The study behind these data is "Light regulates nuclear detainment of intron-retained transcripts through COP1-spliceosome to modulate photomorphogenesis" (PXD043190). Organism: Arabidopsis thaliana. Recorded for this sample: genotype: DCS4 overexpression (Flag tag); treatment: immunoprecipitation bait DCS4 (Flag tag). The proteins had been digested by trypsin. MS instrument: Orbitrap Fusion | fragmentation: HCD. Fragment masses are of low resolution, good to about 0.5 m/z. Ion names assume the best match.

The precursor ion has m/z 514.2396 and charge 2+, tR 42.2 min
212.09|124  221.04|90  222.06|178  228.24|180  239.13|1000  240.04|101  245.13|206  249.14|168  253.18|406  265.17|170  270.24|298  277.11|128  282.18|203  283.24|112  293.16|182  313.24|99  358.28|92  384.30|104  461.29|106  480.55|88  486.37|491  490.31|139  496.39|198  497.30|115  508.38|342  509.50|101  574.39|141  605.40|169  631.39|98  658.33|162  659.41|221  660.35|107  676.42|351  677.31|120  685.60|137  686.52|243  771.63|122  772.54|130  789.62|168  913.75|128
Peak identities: 239.13 y2 | 293.16 b2 | 508.38 b4 | 605.40 b5 | 676.42 b6 | 789.62 b7 | 490.31 b4-H2O | 658.33 b6-H2O | 659.41 b6-NH3 | 771.63 b7-H2O | 772.54 b7-NH3 | 265.17 a2 | 509.50 b4 iso1 | 660.35 b6-NH3 iso1 | 677.31 b6 iso1
Sequence: YETNPALYG
Estimated probability: 98%
Elemental formula: C47H66N10O16 | Theoretical neutral mass: 1026.4658 Da | Bond coverage: 5 of 8 | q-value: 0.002 | Measured neutral mass: 1026.465 Da | Peptide ends: one end was not made by the enzyme | Stretches of unproven order: Y1-E2, T3-N4, Y8-G9